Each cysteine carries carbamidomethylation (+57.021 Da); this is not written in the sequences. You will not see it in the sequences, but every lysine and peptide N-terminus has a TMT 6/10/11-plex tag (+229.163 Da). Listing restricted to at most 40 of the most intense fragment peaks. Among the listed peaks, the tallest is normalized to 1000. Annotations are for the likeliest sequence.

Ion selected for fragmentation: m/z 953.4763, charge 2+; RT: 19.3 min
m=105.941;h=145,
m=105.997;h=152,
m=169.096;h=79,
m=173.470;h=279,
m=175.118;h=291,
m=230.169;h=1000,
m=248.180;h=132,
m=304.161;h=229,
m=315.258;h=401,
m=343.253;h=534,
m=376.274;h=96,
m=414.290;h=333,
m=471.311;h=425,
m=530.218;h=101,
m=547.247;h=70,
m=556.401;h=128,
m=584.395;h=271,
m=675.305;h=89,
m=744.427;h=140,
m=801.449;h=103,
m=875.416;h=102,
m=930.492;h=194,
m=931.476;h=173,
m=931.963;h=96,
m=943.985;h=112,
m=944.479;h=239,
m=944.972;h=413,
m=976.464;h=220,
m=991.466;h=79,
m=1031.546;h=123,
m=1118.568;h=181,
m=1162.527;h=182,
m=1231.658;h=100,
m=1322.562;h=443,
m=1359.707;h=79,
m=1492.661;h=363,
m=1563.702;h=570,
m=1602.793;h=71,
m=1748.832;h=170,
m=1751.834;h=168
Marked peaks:
y1 +R: 175.118
y2 +E: 304.161
y4 +NE: 547.247
y5 +Q: 675.305
y7 +SL: 875.416
y8 +T: 976.464
y10 +GE: 1162.527
y11 +C: 1322.562
y13 +GI: 1492.661
y14 +A: 1563.702
b1 +I: 343.253
b2 +A: 414.290
b3 +G: 471.311
b4 +I: 584.395
b5 +C: 744.427
b6 +G: 801.449
b7 +E: 930.492
b8 +T: 1031.546
b9 +S: 1118.568
b10 +L: 1231.658
b11 +Q: 1359.707
b13 +NE: 1602.793
y4-NH3: 530.218
a1: 315.258
a4: 556.401
parent-H2O++: 944.479
parent-NH3++: 944.972
tag ion: 230.169
ID: IAGICGETSLQNEER - 0.99
Modified residues: only the fixed ones
Chemical formula: C75[13C]4H133N22[15N]O29S
Precursor error: -4.4 ppm
Organism: Chaetomium thermophilum
Precursor neutral mass: 1904.938 Da

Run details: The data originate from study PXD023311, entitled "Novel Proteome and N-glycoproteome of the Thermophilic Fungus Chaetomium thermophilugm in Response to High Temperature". The material is from Thermochaetoides thermophila. Recorded for this sample: strain: CGMCC 3.17990; material: mycelium; medium: CCM medium; time: 3 days growth; temperature: 30, 50 and 55 °C mixed in one TMT set; fraction: 8. Digested with trypsin. Instrument used: Q Exactive Plus. Fragmentation used: HCD.